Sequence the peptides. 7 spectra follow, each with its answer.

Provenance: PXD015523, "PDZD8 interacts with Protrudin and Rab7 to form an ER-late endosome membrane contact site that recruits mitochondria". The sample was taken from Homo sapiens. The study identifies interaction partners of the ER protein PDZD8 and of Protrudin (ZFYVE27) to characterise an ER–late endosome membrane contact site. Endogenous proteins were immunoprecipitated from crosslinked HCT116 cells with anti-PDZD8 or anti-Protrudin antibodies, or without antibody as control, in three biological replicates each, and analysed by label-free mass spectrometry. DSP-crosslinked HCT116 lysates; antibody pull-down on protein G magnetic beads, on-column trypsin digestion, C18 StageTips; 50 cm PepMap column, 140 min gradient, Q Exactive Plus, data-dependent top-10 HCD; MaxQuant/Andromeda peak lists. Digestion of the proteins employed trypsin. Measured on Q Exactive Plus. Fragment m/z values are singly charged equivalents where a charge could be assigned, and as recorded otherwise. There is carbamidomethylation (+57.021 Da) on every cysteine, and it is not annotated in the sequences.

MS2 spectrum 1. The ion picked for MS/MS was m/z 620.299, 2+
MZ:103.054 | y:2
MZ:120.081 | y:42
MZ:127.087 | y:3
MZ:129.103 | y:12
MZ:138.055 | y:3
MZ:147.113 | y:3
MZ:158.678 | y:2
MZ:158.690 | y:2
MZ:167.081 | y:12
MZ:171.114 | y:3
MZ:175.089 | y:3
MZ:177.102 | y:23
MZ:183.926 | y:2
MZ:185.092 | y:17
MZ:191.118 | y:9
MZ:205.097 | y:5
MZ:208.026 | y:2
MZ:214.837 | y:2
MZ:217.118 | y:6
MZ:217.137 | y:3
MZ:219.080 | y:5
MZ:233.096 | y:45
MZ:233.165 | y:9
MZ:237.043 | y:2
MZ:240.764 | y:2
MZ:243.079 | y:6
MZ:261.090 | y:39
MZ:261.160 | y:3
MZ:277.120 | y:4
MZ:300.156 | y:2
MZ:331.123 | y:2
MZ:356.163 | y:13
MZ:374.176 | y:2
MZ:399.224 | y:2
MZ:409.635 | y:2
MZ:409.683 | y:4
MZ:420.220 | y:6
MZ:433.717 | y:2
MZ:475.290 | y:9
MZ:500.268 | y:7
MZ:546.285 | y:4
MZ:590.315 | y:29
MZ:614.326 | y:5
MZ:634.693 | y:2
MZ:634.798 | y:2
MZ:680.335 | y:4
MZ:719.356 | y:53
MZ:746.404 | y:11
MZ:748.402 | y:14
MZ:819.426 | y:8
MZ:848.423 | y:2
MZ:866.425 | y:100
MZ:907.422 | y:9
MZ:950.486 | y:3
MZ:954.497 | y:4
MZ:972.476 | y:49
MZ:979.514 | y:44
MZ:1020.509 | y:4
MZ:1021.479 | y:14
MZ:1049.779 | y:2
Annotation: {"y(1)": 147.11, "y(4)": 475.29, "y(5)": 590.32, "y(6)": 719.36, "y(7)": 866.43, "y(7)++": 433.72, "y(8)": 979.51, "b(2)": 261.09, "b(3)": 374.18, "y(1)-H2O": 129.10, "y(7)-H2O": 848.42, "b(2)-H2O": 243.08, "b(3)-H2O": 356.16, "a(2)": 233.10, "int. IF-CO": 233.17, "int. IF": 261.16, "int. FE": 277.12, "int. DTN": 331.12, "F immonium": 120.08}
Assignment: EMIFEDTNLK
ID confidence: very strong
Protein's organism: Homo sapiens

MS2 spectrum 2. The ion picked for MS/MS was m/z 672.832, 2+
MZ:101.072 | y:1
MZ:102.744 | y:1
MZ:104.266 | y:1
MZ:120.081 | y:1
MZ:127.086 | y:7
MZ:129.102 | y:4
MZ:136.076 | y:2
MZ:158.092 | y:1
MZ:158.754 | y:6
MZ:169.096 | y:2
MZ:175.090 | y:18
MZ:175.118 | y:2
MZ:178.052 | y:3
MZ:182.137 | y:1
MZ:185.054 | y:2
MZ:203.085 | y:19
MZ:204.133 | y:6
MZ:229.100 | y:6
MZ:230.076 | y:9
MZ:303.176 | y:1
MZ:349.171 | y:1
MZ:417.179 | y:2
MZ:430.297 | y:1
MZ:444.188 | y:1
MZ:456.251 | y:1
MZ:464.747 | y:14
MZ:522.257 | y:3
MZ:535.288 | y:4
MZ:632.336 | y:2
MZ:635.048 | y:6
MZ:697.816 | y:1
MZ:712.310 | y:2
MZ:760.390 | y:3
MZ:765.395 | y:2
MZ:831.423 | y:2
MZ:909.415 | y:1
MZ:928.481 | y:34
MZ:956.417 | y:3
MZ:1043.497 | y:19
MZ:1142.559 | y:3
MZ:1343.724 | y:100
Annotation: {"y(1)": 175.12, "y(2)": 303.18, "y(5)": 632.34, "y(6)": 760.39, "y(7)": 831.42, "y(8)": 928.48, "y(8)++": 464.75, "y(9)": 1043.50, "y(9)++": 522.26, "y(10)": 1142.56, "b(2)": 203.09, "b(4)": 417.18, "y(1)-NH3": 158.09, "a(2)": 175.09, "int. PA": 169.10, "Q immonium": 101.07}
Assignment: AMVDPAQTVEQR
ID confidence: very strong
Protein's organism: Homo sapiens

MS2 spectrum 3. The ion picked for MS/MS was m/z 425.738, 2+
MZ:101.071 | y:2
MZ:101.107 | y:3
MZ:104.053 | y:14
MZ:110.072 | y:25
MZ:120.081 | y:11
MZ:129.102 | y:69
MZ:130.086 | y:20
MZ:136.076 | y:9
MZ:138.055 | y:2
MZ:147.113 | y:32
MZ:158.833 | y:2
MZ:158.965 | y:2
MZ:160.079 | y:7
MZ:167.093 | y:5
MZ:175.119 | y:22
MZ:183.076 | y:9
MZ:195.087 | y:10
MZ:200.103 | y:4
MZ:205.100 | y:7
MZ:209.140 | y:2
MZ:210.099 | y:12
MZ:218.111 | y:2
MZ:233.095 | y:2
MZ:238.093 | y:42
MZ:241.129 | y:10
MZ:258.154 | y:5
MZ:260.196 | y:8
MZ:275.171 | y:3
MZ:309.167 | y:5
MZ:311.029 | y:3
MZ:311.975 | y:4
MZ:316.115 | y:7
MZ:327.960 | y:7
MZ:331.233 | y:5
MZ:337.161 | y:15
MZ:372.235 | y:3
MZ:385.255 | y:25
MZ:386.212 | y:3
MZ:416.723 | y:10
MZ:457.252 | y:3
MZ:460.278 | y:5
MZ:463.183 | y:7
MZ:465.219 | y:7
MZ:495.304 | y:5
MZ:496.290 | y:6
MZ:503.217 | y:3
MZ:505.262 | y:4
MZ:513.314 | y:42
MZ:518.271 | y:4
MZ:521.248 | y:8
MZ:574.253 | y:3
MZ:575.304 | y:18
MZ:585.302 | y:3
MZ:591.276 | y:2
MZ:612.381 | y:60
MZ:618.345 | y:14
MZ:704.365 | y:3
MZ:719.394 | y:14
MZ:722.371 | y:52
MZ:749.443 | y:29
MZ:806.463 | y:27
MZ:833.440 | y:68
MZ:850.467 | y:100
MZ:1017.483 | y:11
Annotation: {"y(1)": 147.11, "y(2)": 260.20, "y(3)": 331.23, "y(4)": 460.28, "y(5)": 575.30, "y(6)": 722.37, "b(5)": 591.28, "b(6)": 704.37, "y(1)-H2O": 129.10, "y(1)-NH3": 130.09, "b(4)-NH3": 503.22, "b(5)-NH3": 574.25, "a(1)": 101.11, "precursor": 850.47, "F immonium": 120.08}
Assignment: KFDEALK
ID confidence: very strong
Protein's organism: Homo sapiens

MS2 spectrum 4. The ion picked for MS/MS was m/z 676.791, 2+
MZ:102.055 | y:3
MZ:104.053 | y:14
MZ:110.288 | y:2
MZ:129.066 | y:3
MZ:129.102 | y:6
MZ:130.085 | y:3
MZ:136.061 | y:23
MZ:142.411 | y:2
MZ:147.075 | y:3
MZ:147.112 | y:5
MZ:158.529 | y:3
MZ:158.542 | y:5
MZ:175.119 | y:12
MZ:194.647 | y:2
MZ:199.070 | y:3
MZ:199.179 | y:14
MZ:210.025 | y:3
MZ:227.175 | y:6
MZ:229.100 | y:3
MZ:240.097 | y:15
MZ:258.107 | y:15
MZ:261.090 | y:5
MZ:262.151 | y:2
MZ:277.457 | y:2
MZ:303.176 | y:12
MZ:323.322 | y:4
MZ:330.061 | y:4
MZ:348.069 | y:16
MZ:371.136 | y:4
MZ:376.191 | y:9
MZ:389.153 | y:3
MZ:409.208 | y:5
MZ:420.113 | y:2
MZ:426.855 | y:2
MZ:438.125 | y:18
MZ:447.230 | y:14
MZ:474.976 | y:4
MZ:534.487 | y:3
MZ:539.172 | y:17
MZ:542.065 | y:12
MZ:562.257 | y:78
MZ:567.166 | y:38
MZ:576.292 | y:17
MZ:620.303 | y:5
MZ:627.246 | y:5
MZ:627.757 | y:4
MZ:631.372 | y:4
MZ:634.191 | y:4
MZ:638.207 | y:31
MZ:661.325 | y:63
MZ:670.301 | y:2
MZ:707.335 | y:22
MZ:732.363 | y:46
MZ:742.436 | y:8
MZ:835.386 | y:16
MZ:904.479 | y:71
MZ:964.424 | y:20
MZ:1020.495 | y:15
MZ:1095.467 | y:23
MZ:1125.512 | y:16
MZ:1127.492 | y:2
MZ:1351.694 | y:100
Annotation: {"y(1)": 175.12, "y(2)": 262.15, "y(9)": 964.42, "b(2)": 261.09, "b(4)": 389.15, "b(4)-H2O": 371.14, "E immonium": 102.06, "M immonium": 104.05}
Assignment: MEGATDVNESGSR
ID confidence: strong
Protein's organism: Homo sapiens

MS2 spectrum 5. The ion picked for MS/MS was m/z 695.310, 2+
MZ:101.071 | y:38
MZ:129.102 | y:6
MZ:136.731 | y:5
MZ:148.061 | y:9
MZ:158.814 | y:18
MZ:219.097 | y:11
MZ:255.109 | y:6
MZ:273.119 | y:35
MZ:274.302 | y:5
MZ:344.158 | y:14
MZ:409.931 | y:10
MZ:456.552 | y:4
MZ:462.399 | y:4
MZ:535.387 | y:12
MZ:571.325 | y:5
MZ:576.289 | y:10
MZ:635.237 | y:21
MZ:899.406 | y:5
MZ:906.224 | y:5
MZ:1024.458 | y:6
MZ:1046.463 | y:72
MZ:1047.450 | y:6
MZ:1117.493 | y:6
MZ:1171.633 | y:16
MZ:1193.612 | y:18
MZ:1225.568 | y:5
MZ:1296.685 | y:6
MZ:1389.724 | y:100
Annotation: {"y(1)": 148.06, "y(2)": 219.10, "y(9)": 1046.46, "y(10)": 1117.49, "b(3)": 273.12, "b(4)": 344.16, "b(3)-H2O": 255.11, "Q immonium": 101.07}
Assignment: GSQAPEDKTQEAE
ID confidence: strong
Protein's organism: Homo sapiens

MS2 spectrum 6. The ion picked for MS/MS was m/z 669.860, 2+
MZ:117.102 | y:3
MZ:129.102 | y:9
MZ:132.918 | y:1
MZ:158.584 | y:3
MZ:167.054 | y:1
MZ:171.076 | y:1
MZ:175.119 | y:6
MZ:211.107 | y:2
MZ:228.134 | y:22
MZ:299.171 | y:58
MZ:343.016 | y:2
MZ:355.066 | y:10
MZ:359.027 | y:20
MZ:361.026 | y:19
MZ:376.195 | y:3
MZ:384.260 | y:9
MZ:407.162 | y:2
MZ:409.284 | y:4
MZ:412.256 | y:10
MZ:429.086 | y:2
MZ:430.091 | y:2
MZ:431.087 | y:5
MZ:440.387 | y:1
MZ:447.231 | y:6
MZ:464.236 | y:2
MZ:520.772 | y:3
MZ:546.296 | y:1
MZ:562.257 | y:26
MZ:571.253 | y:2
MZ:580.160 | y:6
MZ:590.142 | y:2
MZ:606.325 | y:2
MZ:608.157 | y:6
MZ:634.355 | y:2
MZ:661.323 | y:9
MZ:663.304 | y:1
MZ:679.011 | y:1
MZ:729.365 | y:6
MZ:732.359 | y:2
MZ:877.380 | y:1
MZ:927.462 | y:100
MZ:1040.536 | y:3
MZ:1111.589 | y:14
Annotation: {"y(1)": 175.12, "y(7)": 729.37, "y(9)": 927.46, "y(9)++": 464.24, "y(10)": 1040.54, "y(10)++": 520.77, "y(11)": 1111.59, "b(2)": 228.13, "b(3)": 299.17, "b(4)": 412.26, "b(2)-NH3": 211.11, "a(4)": 384.26}
Assignment: VQALPTPATNGNR
ID confidence: strong
Protein's organism: Homo sapiens

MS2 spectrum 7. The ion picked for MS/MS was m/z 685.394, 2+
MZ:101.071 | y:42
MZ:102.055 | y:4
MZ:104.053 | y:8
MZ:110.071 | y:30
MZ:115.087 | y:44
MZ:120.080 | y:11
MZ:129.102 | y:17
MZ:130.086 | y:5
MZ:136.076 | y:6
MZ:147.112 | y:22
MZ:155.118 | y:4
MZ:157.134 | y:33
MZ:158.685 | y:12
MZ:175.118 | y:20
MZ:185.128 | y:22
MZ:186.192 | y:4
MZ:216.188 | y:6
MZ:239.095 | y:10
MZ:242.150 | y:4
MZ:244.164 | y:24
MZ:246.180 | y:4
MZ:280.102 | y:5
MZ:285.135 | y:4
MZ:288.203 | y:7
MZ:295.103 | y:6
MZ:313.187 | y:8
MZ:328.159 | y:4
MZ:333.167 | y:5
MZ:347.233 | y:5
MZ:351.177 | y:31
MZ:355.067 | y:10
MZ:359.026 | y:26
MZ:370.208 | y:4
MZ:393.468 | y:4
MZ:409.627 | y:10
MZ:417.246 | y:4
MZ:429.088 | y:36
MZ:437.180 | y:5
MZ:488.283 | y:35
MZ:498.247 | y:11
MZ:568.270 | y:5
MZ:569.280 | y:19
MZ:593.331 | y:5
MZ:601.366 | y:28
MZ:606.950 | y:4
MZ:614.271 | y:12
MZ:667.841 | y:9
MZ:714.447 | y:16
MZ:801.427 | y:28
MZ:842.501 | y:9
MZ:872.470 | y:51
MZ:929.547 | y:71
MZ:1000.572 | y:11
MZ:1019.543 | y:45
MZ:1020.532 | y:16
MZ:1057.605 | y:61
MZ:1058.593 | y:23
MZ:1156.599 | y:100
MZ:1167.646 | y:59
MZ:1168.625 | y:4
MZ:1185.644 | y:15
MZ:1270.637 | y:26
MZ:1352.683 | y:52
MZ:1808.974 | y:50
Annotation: {"y(1)": 175.12, "y(2)": 288.20, "y(3)": 417.25, "y(4)": 488.28, "y(5)": 601.37, "y(6)": 714.45, "y(7)": 842.50, "y(8)": 929.55, "y(9)": 1000.57, "y(10)": 1057.61, "y(11)": 1185.64, "y(11)++": 593.33, "b(2)": 185.13, "b(3)": 313.19, "b(4)": 370.21, "y(11)-H2O": 1167.65, "y(11)-NH3": 1168.63, "a(2)": 157.13, "Q immonium": 101.07, "E immonium": 102.06}
Assignment: ALQGASQIIAEIR
ID confidence: very strong
Protein's organism: Homo sapiens